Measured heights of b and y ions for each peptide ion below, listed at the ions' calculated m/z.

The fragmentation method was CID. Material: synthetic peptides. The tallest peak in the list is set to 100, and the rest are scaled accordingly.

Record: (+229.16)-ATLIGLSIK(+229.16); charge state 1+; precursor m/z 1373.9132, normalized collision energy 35
402.255 : 11 <b2+>
489.360 : 20 <y2+>
515.339 : 45 <b3+>
576.392 : 50 <y3+>
628.423 : 72 <b4+>
685.445 : 88 <b5+>
689.476 : 16 <y4+>
746.497 : 91 <y5+>
798.529 : 96 <b6+>
859.581 : 43 <y6+>
885.561 : 100 <b7+>
972.665 : 30 <y7+>
998.645 : 22 <b8+>
1073.713 : 57 <y8+>

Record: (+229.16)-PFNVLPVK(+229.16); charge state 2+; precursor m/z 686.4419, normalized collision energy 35
376.276 : 31 <y1+>
474.291 : 10 <b2+>
475.344 : 7 <y2+>
572.397 : 100 <y3+>
588.334 : 46 <b3+>
687.403 : 11 <b4+>
784.549 : 11 <y5+>
800.487 : 67 <b5+>
897.540 : 3 <b6+>
898.592 : 12 <y6+>
996.608 : 11 <b7+>
1045.661 : 4 <y7+>

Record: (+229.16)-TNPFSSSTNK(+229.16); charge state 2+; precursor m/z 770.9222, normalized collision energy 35
331.218 : 16 <b1+>
376.276 : 16 <y1+>
445.261 : 42 <b2+>
490.319 : 13 <y2+>
542.314 : 6 <b3+>
548.795 : 2 <y8++>
591.366 : 13 <y3+>
605.817 : 2 <y9++>
678.398 : 19 <y4+>
689.382 : 20 <b4+>
765.430 : 12 <y5+>
776.414 : 5 <b5+>
852.462 : 31 <y6+>
863.446 : 9 <b6+>
950.478 : 6 <b7+>
999.531 : 10 <y7+>
1051.526 : 5 <b8+>
1096.584 : 100 <y8+>
1165.569 : 14 <b9+>
1210.627 : 32 <y9+>

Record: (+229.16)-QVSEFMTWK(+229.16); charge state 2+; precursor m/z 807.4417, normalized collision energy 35
358.229 : 97 <b1+>
376.276 : 86 <y1+>
457.297 : 59 <b2+>
544.329 : 31 <b3+>
562.355 : 77 <y2+>
579.297 : 1 <y7++>
628.831 : 6 <y8++>
663.403 : 84 <y3+>
673.372 : 90 <b4+>
794.443 : 49 <y4+>
820.440 : 51 <b5+>
941.512 : 83 <y5+>
951.481 : 57 <b6+>
1052.528 : 53 <b7+>
1070.554 : 36 <y6+>
1157.586 : 100 <y7+>
1238.608 : 19 <b8+>
1256.655 : 84 <y8+>

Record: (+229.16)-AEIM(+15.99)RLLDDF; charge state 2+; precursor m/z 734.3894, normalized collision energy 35
301.207 : 2 <b1+>
423.739 : 4 <b5++>
430.250 : 6 <b2+>
480.281 : 2 <b6++>
536.823 : 4 <b7++>
543.334 : 3 <b3+>
594.336 : 67 <b8++>
651.850 : 100 <b9++>
690.369 : 3 <b4+>
778.409 : 1 <y6+>
1038.529 : 4 <y8+>
1167.571 : 2 <y9+>

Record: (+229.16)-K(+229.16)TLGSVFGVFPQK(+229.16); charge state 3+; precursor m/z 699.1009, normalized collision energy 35
301.197 : 16 <y3++>
374.731 : 13 <y4++>
376.276 : 9 <y1+>
401.284 : 2 <b3++>
429.794 : 2 <b4++>
473.310 : 10 <b5++>
504.334 : 9 <y2+>
522.845 : 20 <b6++>
526.311 : 2 <y7++>
596.379 : 33 <b7++>
601.387 : 100 <y3+>
624.889 : 58 <b8++>
674.424 : 76 <b9++>
747.958 : 87 <b10++>
748.456 : 87 <y4+>
796.484 : 1 <b11++>
847.524 : 4 <y5+>
860.514 : 1 <b12++>
904.545 : 11 <y6+>
945.613 : 2 <b5+>
1044.682 : 4 <b6+>
1051.614 : 9 <y7+>
1191.750 : 2 <b7+>
1248.772 : 2 <b8+>
1347.840 : 6 <b9+>
1494.908 : 5 <b10+>

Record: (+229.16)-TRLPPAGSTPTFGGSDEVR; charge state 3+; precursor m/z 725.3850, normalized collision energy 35
244.163 : 2 <b2++>
274.187 : 26 <y2+>
300.705 : 5 <b3++>
331.218 : 2 <b1+>
397.758 : 5 <b5++>
403.230 : 26 <y3+>
433.276 : 7 <b6++>
461.787 : 7 <b7++>
484.228 : 2 <y9++>
487.319 : 10 <b2+>
505.303 : 29 <b8++>
518.257 : 5 <y4+>
532.754 : 31 <y10++>
555.827 : 55 <b9++>
583.278 : 24 <y11++>
600.403 : 14 <b3+>
604.353 : 12 <b10++>
605.289 : 12 <y5+>
626.794 : 5 <y12++>
654.877 : 48 <b11++>
662.310 : 31 <y6+>
690.823 : 21 <y14++>
697.456 : 26 <b4+>
719.332 : 17 <y7+>
728.411 : 2 <b12++>
739.350 : 5 <y15++>
756.922 : 19 <b13++>
785.433 : 12 <b14++>
787.876 : 12 <y16++>
828.949 : 10 <b15++>
844.418 : 2 <y17++>
865.546 : 14 <b6+>
866.400 : 43 <y8+>
886.462 : 100 <b16++>
922.567 : 14 <b7+>
950.984 : 98 <b17++>
967.448 : 24 <y9+>
1000.518 : 26 <b18++>
1009.599 : 64 <b8+>
1064.501 : 69 <y10+>
1110.647 : 24 <b9+>
1165.548 : 2 <y11+>
1309.602 : 5 <y13+>

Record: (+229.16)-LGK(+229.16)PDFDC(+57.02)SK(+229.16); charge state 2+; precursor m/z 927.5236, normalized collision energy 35
343.254 : 3 <b1+>
376.276 : 15 <y1+>
400.276 : 5 <b2+>
463.308 : 10 <y2+>
485.310 : 5 <b5++>
558.845 : 3 <b6++>
616.358 : 21 <b7++>
623.338 : 100 <y3+>
696.373 : 1 <b8++>
727.889 : 9 <y8++>
738.365 : 10 <y4+>
739.889 : 2 <b9++>
756.400 : 21 <y9++>
757.534 : 72 <b3+>
854.586 : 2 <b4+>
885.434 : 89 <y5+>
969.613 : 95 <b5+>
1000.461 : 2 <y6+>
1097.513 : 60 <y7+>
1116.682 : 6 <b6+>
1231.709 : 79 <b7+>
1454.771 : 3 <y8+>
1478.771 : 4 <b9+>
1511.793 : 13 <y9+>

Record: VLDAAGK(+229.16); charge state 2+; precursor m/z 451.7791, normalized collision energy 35
213.160 : 12 <b2+>
288.189 : 1 <y4++>
328.187 : 14 <b3+>
345.703 : 7 <y5++>
376.276 : 15 <y1+>
399.224 : 24 <b4+>
402.245 : 3 <y6++>
433.297 : 100 <y2+>
470.261 : 47 <b5+>
504.334 : 36 <y3+>
527.282 : 9 <b6+>
575.371 : 11 <y4+>
690.398 : 27 <y5+>